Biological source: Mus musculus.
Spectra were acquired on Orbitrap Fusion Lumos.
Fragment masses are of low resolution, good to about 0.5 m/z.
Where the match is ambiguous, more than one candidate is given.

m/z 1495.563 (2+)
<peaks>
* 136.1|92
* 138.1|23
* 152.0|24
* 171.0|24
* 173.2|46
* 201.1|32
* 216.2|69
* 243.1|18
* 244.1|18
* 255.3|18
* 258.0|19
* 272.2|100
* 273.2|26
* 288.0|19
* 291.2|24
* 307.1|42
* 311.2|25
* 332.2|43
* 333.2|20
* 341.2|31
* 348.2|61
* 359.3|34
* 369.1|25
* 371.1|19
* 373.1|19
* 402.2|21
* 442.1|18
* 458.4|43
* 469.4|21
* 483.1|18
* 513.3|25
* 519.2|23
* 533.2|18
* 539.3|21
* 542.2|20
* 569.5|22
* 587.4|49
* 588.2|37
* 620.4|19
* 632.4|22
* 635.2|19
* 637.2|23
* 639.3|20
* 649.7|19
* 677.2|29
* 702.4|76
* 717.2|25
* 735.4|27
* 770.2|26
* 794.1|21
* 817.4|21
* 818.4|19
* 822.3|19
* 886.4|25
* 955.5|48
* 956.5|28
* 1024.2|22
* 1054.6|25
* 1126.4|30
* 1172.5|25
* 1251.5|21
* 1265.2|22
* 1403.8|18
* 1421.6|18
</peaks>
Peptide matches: not identified
Precursor neutral mass: 2989.111 Da